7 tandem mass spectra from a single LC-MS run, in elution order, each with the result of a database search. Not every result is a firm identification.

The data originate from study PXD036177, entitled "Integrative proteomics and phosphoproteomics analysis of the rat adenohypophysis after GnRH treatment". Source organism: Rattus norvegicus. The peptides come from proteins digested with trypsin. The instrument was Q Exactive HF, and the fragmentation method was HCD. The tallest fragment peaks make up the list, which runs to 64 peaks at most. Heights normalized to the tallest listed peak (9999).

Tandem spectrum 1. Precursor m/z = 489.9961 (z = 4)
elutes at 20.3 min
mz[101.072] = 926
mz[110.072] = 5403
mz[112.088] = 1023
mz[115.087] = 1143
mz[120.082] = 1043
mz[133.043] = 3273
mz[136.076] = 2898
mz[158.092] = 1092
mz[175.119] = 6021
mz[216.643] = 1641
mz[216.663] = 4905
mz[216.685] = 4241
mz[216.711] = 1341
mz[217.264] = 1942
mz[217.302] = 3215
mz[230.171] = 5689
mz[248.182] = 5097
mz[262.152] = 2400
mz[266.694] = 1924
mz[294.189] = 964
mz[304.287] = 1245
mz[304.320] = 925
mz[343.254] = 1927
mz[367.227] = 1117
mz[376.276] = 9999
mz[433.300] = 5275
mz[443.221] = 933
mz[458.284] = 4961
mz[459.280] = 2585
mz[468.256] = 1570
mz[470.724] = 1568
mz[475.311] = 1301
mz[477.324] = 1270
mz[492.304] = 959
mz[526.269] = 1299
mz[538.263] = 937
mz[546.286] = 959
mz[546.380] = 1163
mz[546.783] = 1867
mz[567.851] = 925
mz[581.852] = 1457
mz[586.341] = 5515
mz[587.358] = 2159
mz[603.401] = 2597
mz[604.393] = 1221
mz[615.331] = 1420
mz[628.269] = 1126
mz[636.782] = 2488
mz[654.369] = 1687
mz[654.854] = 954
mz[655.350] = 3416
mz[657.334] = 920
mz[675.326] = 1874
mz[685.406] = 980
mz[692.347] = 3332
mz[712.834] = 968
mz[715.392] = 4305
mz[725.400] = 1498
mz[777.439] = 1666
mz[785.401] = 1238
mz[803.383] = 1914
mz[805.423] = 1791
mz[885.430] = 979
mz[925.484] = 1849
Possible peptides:
* [+229.1629]-LN[+0.9840]QVC[+57.0215]ATHQHFESR (99%)
Elemental formula: C80[13C]4H130N25[15N]O26S
Theoretical neutral mass: 1955.9475 Da
Error: +4.0 ppm
Bond coverage: 10 of 13
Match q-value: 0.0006
Order not shown by the fragments: C5-T7, F11-E12
Peak annotations:
mz[101.072] = 926 <immonium Q>
mz[110.072] = 5403 <immonium H>
mz[112.088] = 1023 <immonium R-NH3>
mz[115.087] = 1143 <n/a>
mz[120.082] = 1043 <immonium F>
mz[133.043] = 3273 <immonium C(cam)>
mz[136.076] = 2898 <n/a>
mz[158.092] = 1092 <y1-NH3>
mz[175.119] = 6021 <y1>
mz[216.643] = 1641 <n/a>
mz[216.663] = 4905 <n/a>
mz[216.685] = 4241 <n/a>
mz[216.711] = 1341 <n/a>
mz[217.264] = 1942 <n/a>
mz[217.302] = 3215 <n/a>
mz[230.171] = 5689 <intact tag>
mz[248.182] = 5097 <n/a>
mz[262.152] = 2400 <y2>
mz[266.694] = 1924 <n/a>
mz[294.189] = 964 <n/a>
mz[304.287] = 1245 <n/a>
mz[304.320] = 925 <n/a>
mz[343.254] = 1927 <b1>
mz[367.227] = 1117 <n/a>
mz[376.276] = 9999 <n/a>
mz[433.300] = 5275 <n/a>
mz[443.221] = 933 <n/a>
mz[458.284] = 4961 <b2>
mz[459.280] = 2585 <n/a>
mz[468.256] = 1570 <n/a>
mz[470.724] = 1568 <y7++>
mz[475.311] = 1301 <n/a>
mz[477.324] = 1270 <n/a>
mz[492.304] = 959 <n/a>
mz[526.269] = 1299 <n/a>
mz[538.263] = 937 <y4>
mz[546.286] = 959 <n/a>
mz[546.380] = 1163 <n/a>
mz[546.783] = 1867 <n/a>
mz[567.851] = 925 <n/a>
mz[581.852] = 1457 <n/a>
mz[586.341] = 5515 <b3>
mz[587.358] = 2159 <n/a>
mz[603.401] = 2597 <n/a>
mz[604.393] = 1221 <n/a>
mz[615.331] = 1420 <n/a>
mz[628.269] = 1126 <y10-NH3++>
mz[636.782] = 2488 <y10++>
mz[654.369] = 1687 <n/a>
mz[654.854] = 954 <n/a>
mz[655.350] = 3416 <n/a>
mz[657.334] = 920 <n/a>
mz[675.326] = 1874 <y5>
mz[685.406] = 980 <b4>
mz[692.347] = 3332 <n/a>
mz[712.834] = 968 <n/a>
mz[715.392] = 4305 <n/a>
mz[725.400] = 1498 <n/a>
mz[777.439] = 1666 <n/a>
mz[785.401] = 1238 <n/a>
mz[803.383] = 1914 <y6>
mz[805.423] = 1791 <n/a>
mz[885.430] = 979 <n/a>
mz[925.484] = 1849 <n/a>

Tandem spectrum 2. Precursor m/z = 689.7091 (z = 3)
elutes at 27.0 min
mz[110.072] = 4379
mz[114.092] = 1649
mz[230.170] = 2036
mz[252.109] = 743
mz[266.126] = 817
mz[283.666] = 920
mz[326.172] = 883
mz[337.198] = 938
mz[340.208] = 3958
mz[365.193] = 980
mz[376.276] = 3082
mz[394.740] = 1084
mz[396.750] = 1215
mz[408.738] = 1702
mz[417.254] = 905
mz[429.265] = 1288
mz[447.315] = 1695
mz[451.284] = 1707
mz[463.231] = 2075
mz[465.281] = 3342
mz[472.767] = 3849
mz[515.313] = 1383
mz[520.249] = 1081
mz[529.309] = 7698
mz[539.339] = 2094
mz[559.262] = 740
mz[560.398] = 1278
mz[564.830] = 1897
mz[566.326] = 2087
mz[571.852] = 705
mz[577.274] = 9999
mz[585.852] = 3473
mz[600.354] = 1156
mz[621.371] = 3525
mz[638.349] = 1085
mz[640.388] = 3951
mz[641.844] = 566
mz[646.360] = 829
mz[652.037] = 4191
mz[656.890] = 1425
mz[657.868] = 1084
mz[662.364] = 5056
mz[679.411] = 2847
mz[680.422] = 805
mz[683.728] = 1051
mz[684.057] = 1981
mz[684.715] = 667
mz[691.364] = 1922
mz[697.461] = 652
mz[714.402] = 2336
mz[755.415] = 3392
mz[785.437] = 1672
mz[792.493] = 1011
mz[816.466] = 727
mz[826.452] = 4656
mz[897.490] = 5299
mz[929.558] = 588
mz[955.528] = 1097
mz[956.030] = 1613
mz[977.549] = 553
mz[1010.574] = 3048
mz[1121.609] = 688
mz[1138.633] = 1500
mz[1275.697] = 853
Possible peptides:
* [+229.1629]-EIQNAPEQAC[+57.0215]HLAK[+229.1629] (90%)
Elemental formula: C83[13C]8H149N23[15N]2O27S
Theoretical neutral mass: 2066.0985 Da
Error: +3.4 ppm
Bond coverage: 7 of 13
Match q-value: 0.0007
Peptide ends: one end was not made by the enzyme
Order not shown by the fragments: E1-Q3, P6-C10
Peak annotations:
mz[110.072] = 4379 <immonium H>
mz[114.092] = 1649 <n/a>
mz[230.170] = 2036 <intact tag>
mz[252.109] = 743 <n/a>
mz[266.126] = 817 <n/a>
mz[283.666] = 920 <n/a>
mz[326.172] = 883 <n/a>
mz[337.198] = 938 <n/a>
mz[340.208] = 3958 <n/a>
mz[365.193] = 980 <n/a>
mz[376.276] = 3082 <y1>
mz[394.740] = 1084 <n/a>
mz[396.750] = 1215 <n/a>
mz[408.738] = 1702 <n/a>
mz[417.254] = 905 <n/a>
mz[429.265] = 1288 <n/a>
mz[447.315] = 1695 <y2>
mz[451.284] = 1707 <n/a>
mz[463.231] = 2075 <n/a>
mz[465.281] = 3342 <n/a>
mz[472.767] = 3849 <n/a>
mz[515.313] = 1383 <n/a>
mz[520.249] = 1081 <n/a>
mz[529.309] = 7698 <n/a>
mz[539.339] = 2094 <n/a>
mz[559.262] = 740 <n/a>
mz[560.398] = 1278 <y3>
mz[564.830] = 1897 <n/a>
mz[566.326] = 2087 <n/a>
mz[571.852] = 705 <n/a>
mz[577.274] = 9999 <n/a>
mz[585.852] = 3473 <n/a>
mz[600.354] = 1156 <b3>
mz[621.371] = 3525 <n/a>
mz[638.349] = 1085 <n/a>
mz[640.388] = 3951 <n/a>
mz[641.844] = 566 <y9++>
mz[646.360] = 829 <n/a>
mz[652.037] = 4191 <n/a>
mz[656.890] = 1425 <n/a>
mz[657.868] = 1084 <n/a>
mz[662.364] = 5056 <n/a>
mz[679.411] = 2847 <n/a>
mz[680.422] = 805 <y4-NH3>
mz[683.728] = 1051 <n/a>
mz[684.057] = 1981 <n/a>
mz[684.715] = 667 <n/a>
mz[691.364] = 1922 <n/a>
mz[697.461] = 652 <y4>
mz[714.402] = 2336 <b4>
mz[755.415] = 3392 <n/a>
mz[785.437] = 1672 <b5>
mz[792.493] = 1011 <n/a>
mz[816.466] = 727 <n/a>
mz[826.452] = 4656 <n/a>
mz[897.490] = 5299 <n/a>
mz[929.558] = 588 <n/a>
mz[955.528] = 1097 <n/a>
mz[956.030] = 1613 <n/a>
mz[977.549] = 553 <n/a>
mz[1010.574] = 3048 <n/a>
mz[1121.609] = 688 <n/a>
mz[1138.633] = 1500 <n/a>
mz[1275.697] = 853 <n/a>

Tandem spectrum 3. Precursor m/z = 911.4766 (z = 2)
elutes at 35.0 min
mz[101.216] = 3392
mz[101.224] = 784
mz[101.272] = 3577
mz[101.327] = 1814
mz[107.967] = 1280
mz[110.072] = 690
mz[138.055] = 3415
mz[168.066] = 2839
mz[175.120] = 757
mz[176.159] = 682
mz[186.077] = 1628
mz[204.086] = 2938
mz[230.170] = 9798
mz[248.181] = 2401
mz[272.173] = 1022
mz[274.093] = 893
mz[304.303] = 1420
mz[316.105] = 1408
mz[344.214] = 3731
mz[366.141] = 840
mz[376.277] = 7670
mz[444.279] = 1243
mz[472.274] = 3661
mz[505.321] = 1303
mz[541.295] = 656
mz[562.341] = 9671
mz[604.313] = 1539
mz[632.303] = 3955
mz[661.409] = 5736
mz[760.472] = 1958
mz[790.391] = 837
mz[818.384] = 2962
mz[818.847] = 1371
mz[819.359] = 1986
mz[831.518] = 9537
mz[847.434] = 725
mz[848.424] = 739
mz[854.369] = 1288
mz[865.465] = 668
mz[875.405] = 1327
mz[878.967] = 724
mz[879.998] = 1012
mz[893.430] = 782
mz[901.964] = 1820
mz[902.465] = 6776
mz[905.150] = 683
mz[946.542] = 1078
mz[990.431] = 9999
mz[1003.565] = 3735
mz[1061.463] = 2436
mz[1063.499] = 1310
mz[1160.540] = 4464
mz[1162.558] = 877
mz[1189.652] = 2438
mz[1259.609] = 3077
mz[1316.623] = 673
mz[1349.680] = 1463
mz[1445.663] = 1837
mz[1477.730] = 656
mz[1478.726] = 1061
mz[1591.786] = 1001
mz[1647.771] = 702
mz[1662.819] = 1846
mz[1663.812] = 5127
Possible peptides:
* [+229.1629]-NQC[+57.0215]WGDAVVGEK[+229.1629] via the M+1 peak (99%)
Elemental formula: C73[13C]8H127N19[15N]2O24S
Theoretical neutral mass: 1819.9293 Da
Bond coverage: 11 of 11
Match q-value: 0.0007
Order not shown by the fragments: none
Peak annotations:
mz[101.216] = 3392 <n/a>
mz[101.224] = 784 <n/a>
mz[101.272] = 3577 <n/a>
mz[101.327] = 1814 <n/a>
mz[107.967] = 1280 <n/a>
mz[110.072] = 690 <n/a>
mz[138.055] = 3415 <n/a>
mz[168.066] = 2839 <n/a>
mz[175.120] = 757 <n/a>
mz[176.159] = 682 <n/a>
mz[186.077] = 1628 <n/a>
mz[204.086] = 2938 <n/a>
mz[230.170] = 9798 <intact tag>
mz[248.181] = 2401 <n/a>
mz[272.173] = 1022 <n/a>
mz[274.093] = 893 <n/a>
mz[304.303] = 1420 <n/a>
mz[316.105] = 1408 <n/a>
mz[344.214] = 3731 <b1>
mz[366.141] = 840 <n/a>
mz[376.277] = 7670 <y1>
mz[444.279] = 1243 <a2>
mz[472.274] = 3661 <b2>
mz[505.321] = 1303 <y2>
mz[541.295] = 656 <n/a>
mz[562.341] = 9671 <y3>
mz[604.313] = 1539 <a3>
mz[632.303] = 3955 <b3>
mz[661.409] = 5736 <y4>
mz[760.472] = 1958 <y5>
mz[790.391] = 837 <a4>
mz[818.384] = 2962 <b4>
mz[818.847] = 1371 <n/a>
mz[819.359] = 1986 <n/a>
mz[831.518] = 9537 <y6>
mz[847.434] = 725 <n/a>
mz[848.424] = 739 <n/a>
mz[854.369] = 1288 <n/a>
mz[865.465] = 668 <n/a>
mz[875.405] = 1327 <b5>
mz[878.967] = 724 <n/a>
mz[879.998] = 1012 <n/a>
mz[893.430] = 782 <n/a>
mz[901.964] = 1820 <prec-H2O++>
mz[902.465] = 6776 <prec-NH3++>
mz[905.150] = 683 <n/a>
mz[946.542] = 1078 <y7>
mz[990.431] = 9999 <b6>
mz[1003.565] = 3735 <y8>
mz[1061.463] = 2436 <b7>
mz[1063.499] = 1310 <n/a>
mz[1160.540] = 4464 <b8>
mz[1162.558] = 877 <n/a>
mz[1189.652] = 2438 <y9>
mz[1259.609] = 3077 <b9>
mz[1316.623] = 673 <b10>
mz[1349.680] = 1463 <y10>
mz[1445.663] = 1837 <b11>
mz[1477.730] = 656 <y11>
mz[1478.726] = 1061 <y11 M+1>
mz[1591.786] = 1001 <n/a>
mz[1647.771] = 702 <n/a>
mz[1662.819] = 1846 <n/a>
mz[1663.812] = 5127 <n/a>

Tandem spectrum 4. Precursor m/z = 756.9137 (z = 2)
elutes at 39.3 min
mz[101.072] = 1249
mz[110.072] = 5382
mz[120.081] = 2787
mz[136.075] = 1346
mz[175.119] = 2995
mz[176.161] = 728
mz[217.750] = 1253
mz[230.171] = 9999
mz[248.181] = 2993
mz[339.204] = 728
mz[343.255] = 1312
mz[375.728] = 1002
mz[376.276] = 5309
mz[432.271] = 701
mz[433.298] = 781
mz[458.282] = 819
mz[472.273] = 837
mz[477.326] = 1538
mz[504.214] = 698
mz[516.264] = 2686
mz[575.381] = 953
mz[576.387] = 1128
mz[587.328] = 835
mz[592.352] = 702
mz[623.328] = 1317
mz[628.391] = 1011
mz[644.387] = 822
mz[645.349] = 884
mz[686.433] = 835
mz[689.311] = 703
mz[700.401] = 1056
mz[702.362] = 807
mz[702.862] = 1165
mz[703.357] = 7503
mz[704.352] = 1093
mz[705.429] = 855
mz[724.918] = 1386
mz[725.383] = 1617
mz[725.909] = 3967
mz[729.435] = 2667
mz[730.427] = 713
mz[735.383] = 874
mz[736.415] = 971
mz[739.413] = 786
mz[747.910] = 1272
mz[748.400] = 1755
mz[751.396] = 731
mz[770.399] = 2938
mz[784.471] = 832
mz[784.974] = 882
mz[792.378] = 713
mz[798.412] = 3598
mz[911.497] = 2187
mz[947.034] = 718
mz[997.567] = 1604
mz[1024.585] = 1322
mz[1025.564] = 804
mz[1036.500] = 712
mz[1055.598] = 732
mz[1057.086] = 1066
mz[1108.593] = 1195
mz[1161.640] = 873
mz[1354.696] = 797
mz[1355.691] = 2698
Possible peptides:
* [+229.1629]-GNDFEMITK[+229.1629] (50%)
* something unlisted (50%)
Peak annotations:
mz[101.072] = 1249 <n/a>
mz[110.072] = 5382 <n/a>
mz[120.081] = 2787 <immonium F>
mz[136.075] = 1346 <n/a>
mz[175.119] = 2995 <n/a>
mz[176.161] = 728 <n/a>
mz[217.750] = 1253 <n/a>
mz[230.171] = 9999 <intact tag>
mz[248.181] = 2993 <n/a>
mz[339.204] = 728 <n/a>
mz[343.255] = 1312 <n/a>
mz[375.728] = 1002 <n/a>
mz[376.276] = 5309 <y1>
mz[432.271] = 701 <n/a>
mz[433.298] = 781 <n/a>
mz[458.282] = 819 <n/a>
mz[472.273] = 837 <n/a>
mz[477.326] = 1538 <y2>
mz[504.214] = 698 <n/a>
mz[516.264] = 2686 <b3>
mz[575.381] = 953 <n/a>
mz[576.387] = 1128 <n/a>
mz[587.328] = 835 <n/a>
mz[592.352] = 702 <n/a>
mz[623.328] = 1317 <n/a>
mz[628.391] = 1011 <n/a>
mz[644.387] = 822 <n/a>
mz[645.349] = 884 <n/a>
mz[686.433] = 835 <n/a>
mz[689.311] = 703 <n/a>
mz[700.401] = 1056 <n/a>
mz[702.362] = 807 <n/a>
mz[702.862] = 1165 <n/a>
mz[703.357] = 7503 <n/a>
mz[704.352] = 1093 <n/a>
mz[705.429] = 855 <n/a>
mz[724.918] = 1386 <n/a>
mz[725.383] = 1617 <n/a>
mz[725.909] = 3967 <n/a>
mz[729.435] = 2667 <n/a>
mz[730.427] = 713 <n/a>
mz[735.383] = 874 <n/a>
mz[736.415] = 971 <n/a>
mz[739.413] = 786 <n/a>
mz[747.910] = 1272 <prec-H2O++>
mz[748.400] = 1755 <prec-NH3++>
mz[751.396] = 731 <n/a>
mz[770.399] = 2938 <n/a>
mz[784.471] = 832 <n/a>
mz[784.974] = 882 <n/a>
mz[792.378] = 713 <b5>
mz[798.412] = 3598 <n/a>
mz[911.497] = 2187 <n/a>
mz[947.034] = 718 <n/a>
mz[997.567] = 1604 <y6>
mz[1024.585] = 1322 <n/a>
mz[1025.564] = 804 <n/a>
mz[1036.500] = 712 <b7>
mz[1055.598] = 732 <n/a>
mz[1057.086] = 1066 <n/a>
mz[1108.593] = 1195 <n/a>
mz[1161.640] = 873 <n/a>
mz[1354.696] = 797 <n/a>
mz[1355.691] = 2698 <n/a>

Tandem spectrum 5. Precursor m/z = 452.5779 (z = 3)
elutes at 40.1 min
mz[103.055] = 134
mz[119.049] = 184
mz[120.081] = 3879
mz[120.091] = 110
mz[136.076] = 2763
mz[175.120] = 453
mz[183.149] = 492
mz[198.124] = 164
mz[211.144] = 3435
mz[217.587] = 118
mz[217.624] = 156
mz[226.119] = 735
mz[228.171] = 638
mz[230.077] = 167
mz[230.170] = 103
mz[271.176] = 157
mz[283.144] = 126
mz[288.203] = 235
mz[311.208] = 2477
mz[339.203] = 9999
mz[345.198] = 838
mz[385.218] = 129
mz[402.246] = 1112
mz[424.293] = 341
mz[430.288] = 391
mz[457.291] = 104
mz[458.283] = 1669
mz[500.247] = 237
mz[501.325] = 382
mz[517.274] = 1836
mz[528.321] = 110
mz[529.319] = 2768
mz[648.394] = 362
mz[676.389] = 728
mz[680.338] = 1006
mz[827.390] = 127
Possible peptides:
* [+229.1629]-DLAFYN[+0.9840]NIR (99%)
Elemental formula: C59[13C]4H95N14[15N]O18
Theoretical neutral mass: 1354.7084 Da
Error: +2.6 ppm
Bond coverage: 8 of 8
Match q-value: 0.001
Order not shown by the fragments: none
Peak annotations:
mz[103.055] = 134 <n/a>
mz[119.049] = 184 <n/a>
mz[120.081] = 3879 <immonium F>
mz[120.091] = 110 <n/a>
mz[136.076] = 2763 <immonium Y>
mz[175.120] = 453 <y1>
mz[183.149] = 492 <n/a>
mz[198.124] = 164 <n/a>
mz[211.144] = 3435 <n/a>
mz[217.587] = 118 <n/a>
mz[217.624] = 156 <n/a>
mz[226.119] = 735 <n/a>
mz[228.171] = 638 <n/a>
mz[230.077] = 167 <int N[+0.9840]N>
mz[230.170] = 103 <intact tag>
mz[271.176] = 157 <y2-NH3>
mz[283.144] = 126 <n/a>
mz[288.203] = 235 <y2>
mz[311.208] = 2477 <n/a>
mz[339.203] = 9999 <n/a>
mz[345.198] = 838 <b1>
mz[385.218] = 129 <y3-NH3>
mz[402.246] = 1112 <y3>
mz[424.293] = 341 <n/a>
mz[430.288] = 391 <a2>
mz[457.291] = 104 <n/a>
mz[458.283] = 1669 <b2>
mz[500.247] = 237 <y4-NH3>
mz[501.325] = 382 <a3>
mz[517.274] = 1836 <y4>
mz[528.321] = 110 <n/a>
mz[529.319] = 2768 <b3>
mz[648.394] = 362 <a4>
mz[676.389] = 728 <b4>
mz[680.338] = 1006 <y5>
mz[827.390] = 127 <n/a>

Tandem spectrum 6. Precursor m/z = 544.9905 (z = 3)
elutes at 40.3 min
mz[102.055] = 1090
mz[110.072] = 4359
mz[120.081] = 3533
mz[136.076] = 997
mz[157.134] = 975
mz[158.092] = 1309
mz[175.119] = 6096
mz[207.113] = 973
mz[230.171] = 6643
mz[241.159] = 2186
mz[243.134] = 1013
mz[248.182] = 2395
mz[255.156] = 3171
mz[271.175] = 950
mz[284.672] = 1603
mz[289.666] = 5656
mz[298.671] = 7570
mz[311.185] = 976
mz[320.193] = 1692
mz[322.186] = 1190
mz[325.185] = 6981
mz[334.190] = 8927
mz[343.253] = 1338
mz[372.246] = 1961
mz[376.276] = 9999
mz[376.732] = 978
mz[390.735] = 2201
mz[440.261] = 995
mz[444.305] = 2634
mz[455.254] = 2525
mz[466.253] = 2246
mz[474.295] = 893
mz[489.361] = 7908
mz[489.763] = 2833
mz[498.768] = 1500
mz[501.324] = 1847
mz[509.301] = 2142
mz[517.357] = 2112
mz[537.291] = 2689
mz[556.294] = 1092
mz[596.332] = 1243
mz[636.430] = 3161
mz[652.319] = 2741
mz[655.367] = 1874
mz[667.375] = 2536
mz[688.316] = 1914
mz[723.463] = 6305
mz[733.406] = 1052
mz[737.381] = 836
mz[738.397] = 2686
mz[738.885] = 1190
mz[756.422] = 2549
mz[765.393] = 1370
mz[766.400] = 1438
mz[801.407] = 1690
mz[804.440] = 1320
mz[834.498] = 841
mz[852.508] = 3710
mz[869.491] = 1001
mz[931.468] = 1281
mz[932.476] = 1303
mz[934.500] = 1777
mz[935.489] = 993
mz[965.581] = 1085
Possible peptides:
* [+229.1629]-AAHSALESFLK[+229.1629] via the M+1 peak (99%)
Elemental formula: C69[13C]8H124N16[15N]2O20
Theoretical neutral mass: 1630.9448 Da
Bond coverage: 9 of 10
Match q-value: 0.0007
Order not shown by the fragments: A1-A2
Peak annotations:
mz[102.055] = 1090 <immonium E>
mz[110.072] = 4359 <immonium H>
mz[120.081] = 3533 <immonium F>
mz[136.076] = 997 <n/a>
mz[157.134] = 975 <n/a>
mz[158.092] = 1309 <n/a>
mz[175.119] = 6096 <n/a>
mz[207.113] = 973 <n/a>
mz[230.171] = 6643 <intact tag>
mz[241.159] = 2186 <n/a>
mz[243.134] = 1013 <int LE>
mz[248.182] = 2395 <n/a>
mz[255.156] = 3171 <b3++>
mz[271.175] = 950 <n/a>
mz[284.672] = 1603 <n/a>
mz[289.666] = 5656 <b4-H2O++>
mz[298.671] = 7570 <b4++>
mz[311.185] = 976 <n/a>
mz[320.193] = 1692 <n/a>
mz[322.186] = 1190 <n/a>
mz[325.185] = 6981 <b5-H2O++>
mz[334.190] = 8927 <b5++>
mz[343.253] = 1338 <n/a>
mz[372.246] = 1961 <b2>
mz[376.276] = 9999 <y1>
mz[376.732] = 978 <n/a>
mz[390.735] = 2201 <b6++>
mz[440.261] = 995 <n/a>
mz[444.305] = 2634 <n/a>
mz[455.254] = 2525 <b7++>
mz[466.253] = 2246 <n/a>
mz[474.295] = 893 <y6-H2O++>
mz[489.361] = 7908 <y2>
mz[489.763] = 2833 <b8-H2O++>
mz[498.768] = 1500 <b8++>
mz[501.324] = 1847 <n/a>
mz[509.301] = 2142 <b3>
mz[517.357] = 2112 <n/a>
mz[537.291] = 2689 <n/a>
mz[556.294] = 1092 <n/a>
mz[596.332] = 1243 <b4>
mz[636.430] = 3161 <y3>
mz[652.319] = 2741 <n/a>
mz[655.367] = 1874 <n/a>
mz[667.375] = 2536 <b5>
mz[688.316] = 1914 <n/a>
mz[723.463] = 6305 <y4>
mz[733.406] = 1052 <n/a>
mz[737.381] = 836 <n/a>
mz[738.397] = 2686 <n/a>
mz[738.885] = 1190 <n/a>
mz[756.422] = 2549 <n/a>
mz[765.393] = 1370 <n/a>
mz[766.400] = 1438 <n/a>
mz[801.407] = 1690 <n/a>
mz[804.440] = 1320 <n/a>
mz[834.498] = 841 <y5-H2O>
mz[852.508] = 3710 <y5>
mz[869.491] = 1001 <n/a>
mz[931.468] = 1281 <n/a>
mz[932.476] = 1303 <n/a>
mz[934.500] = 1777 <n/a>
mz[935.489] = 993 <n/a>
mz[965.581] = 1085 <y6>

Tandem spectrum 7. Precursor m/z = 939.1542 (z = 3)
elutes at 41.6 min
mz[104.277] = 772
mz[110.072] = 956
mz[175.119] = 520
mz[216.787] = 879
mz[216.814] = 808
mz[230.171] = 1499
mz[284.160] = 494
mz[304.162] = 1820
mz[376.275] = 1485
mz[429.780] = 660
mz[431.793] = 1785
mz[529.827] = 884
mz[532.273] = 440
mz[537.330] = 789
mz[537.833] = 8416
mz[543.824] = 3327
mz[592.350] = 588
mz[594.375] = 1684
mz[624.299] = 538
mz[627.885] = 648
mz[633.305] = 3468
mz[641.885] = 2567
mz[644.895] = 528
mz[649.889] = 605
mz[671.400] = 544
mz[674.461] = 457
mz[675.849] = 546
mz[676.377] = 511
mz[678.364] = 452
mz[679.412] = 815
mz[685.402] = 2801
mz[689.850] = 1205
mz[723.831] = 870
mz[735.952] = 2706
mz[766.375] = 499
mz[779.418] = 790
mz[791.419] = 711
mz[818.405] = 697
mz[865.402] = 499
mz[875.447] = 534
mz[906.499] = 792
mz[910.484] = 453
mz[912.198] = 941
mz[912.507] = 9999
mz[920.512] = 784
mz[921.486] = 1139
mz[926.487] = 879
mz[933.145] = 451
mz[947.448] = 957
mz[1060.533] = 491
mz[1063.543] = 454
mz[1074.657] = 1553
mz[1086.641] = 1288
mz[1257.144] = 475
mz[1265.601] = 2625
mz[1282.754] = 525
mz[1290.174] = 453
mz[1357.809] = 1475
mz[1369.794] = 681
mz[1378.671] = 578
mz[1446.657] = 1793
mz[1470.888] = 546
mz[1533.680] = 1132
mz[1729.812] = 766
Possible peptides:
* [+229.1629]-SK[+229.1629]PSPMPVSPEC[+57.0215]LETLQGDER (99%)
Elemental formula: C114[13C]8H201N29[15N]2O40S2
Theoretical neutral mass: 2814.4298 Da
Error: +3.9 ppm
Bond coverage: 11 of 20
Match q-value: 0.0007
Peptide ends: one end was not made by the enzyme
Order not shown by the fragments: S1-K2, P3-S4, P5-M6, P10-C12, T15-D19
Peak annotations:
mz[104.277] = 772 <n/a>
mz[110.072] = 956 <n/a>
mz[175.119] = 520 <y1>
mz[216.787] = 879 <n/a>
mz[216.814] = 808 <n/a>
mz[230.171] = 1499 <intact tag>
mz[284.160] = 494 <int PVS>
mz[304.162] = 1820 <y2>
mz[376.275] = 1485 <n/a>
mz[429.780] = 660 <b4++>
mz[431.793] = 1785 <n/a>
mz[529.827] = 884 <n/a>
mz[532.273] = 440 <n/a>
mz[537.330] = 789 <n/a>
mz[537.833] = 8416 <n/a>
mz[543.824] = 3327 <b6++>
mz[592.350] = 588 <b7++>
mz[594.375] = 1684 <n/a>
mz[624.299] = 538 <n/a>
mz[627.885] = 648 <n/a>
mz[633.305] = 3468 <n/a>
mz[641.885] = 2567 <b8++>
mz[644.895] = 528 <n/a>
mz[649.889] = 605 <n/a>
mz[671.400] = 544 <n/a>
mz[674.461] = 457 <b2>
mz[675.849] = 546 <n/a>
mz[676.377] = 511 <n/a>
mz[678.364] = 452 <n/a>
mz[679.412] = 815 <n/a>
mz[685.402] = 2801 <b9++>
mz[689.850] = 1205 <n/a>
mz[723.831] = 870 <y12++>
mz[735.952] = 2706 <n/a>
mz[766.375] = 499 <n/a>
mz[779.418] = 790 <n/a>
mz[791.419] = 711 <n/a>
mz[818.405] = 697 <y7>
mz[865.402] = 499 <y15++>
mz[875.447] = 534 <n/a>
mz[906.499] = 792 <n/a>
mz[910.484] = 453 <n/a>
mz[912.198] = 941 <n/a>
mz[912.507] = 9999 <n/a>
mz[920.512] = 784 <n/a>
mz[921.486] = 1139 <n/a>
mz[926.487] = 879 <b13-NH3++>
mz[933.145] = 451 <prec-H2O+++>
mz[947.448] = 957 <y8>
mz[1060.533] = 491 <y9>
mz[1063.543] = 454 <n/a>
mz[1074.657] = 1553 <n/a>
mz[1086.641] = 1288 <b6>
mz[1257.144] = 475 <n/a>
mz[1265.601] = 2625 <n/a>
mz[1282.754] = 525 <b8>
mz[1290.174] = 453 <n/a>
mz[1357.809] = 1475 <n/a>
mz[1369.794] = 681 <b9>
mz[1378.671] = 578 <n/a>
mz[1446.657] = 1793 <y12>
mz[1470.888] = 546 <n/a>
mz[1533.680] = 1132 <y13>
mz[1729.812] = 766 <y15>